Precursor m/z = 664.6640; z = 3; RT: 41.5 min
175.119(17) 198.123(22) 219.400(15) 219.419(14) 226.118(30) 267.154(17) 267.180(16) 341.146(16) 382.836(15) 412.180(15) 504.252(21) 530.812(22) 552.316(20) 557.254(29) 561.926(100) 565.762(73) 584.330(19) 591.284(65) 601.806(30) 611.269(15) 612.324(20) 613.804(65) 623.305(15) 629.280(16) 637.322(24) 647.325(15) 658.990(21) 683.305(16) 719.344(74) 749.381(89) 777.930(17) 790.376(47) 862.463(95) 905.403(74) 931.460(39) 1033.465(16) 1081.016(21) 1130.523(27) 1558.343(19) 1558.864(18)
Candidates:
- [Gln->pyro-Glu]-QLLHHHLPQDAQSGSGQR 0.99
Theoretical neutral mass: 1990.9722 Da
Mass error: -1.0 ppm
Explained intensity: 63%
Bonds covered: 10 of 17
Protein: Ubiquitin-associated protein 2 (UBAP2, Q5T6F2)
Protein's organism: Homo sapiens
Neutral mass: 1990.970 Da
Annotation:
- y1, 175.119
- int(PQ-CO), 198.123
- int(PQ), 226.118
- int(PQD), 341.146
- int(PQDA), 412.180
- y5, 504.252
- y11-NH3^2+, 557.254
- y11^2+, 565.762
- a5, 584.330
- y6, 591.284
- b10^2+, 601.806
- b5, 612.324
- b11^2+, 637.322
- precursor-NH3^3+, 658.990
- y7, 719.344
- b6, 749.381
- y8, 790.376
- b7, 862.463
- y9, 905.403
- y10, 1033.465
- y11, 1130.523

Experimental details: Taxonomy: Homo sapiens. The sample: strain: NB4; material: cells; medium: RPMI-1640; method: label-free nanoLC-MS/MS, Q Exactive, Top10 HCD. The data were collected using HCD fragmentation.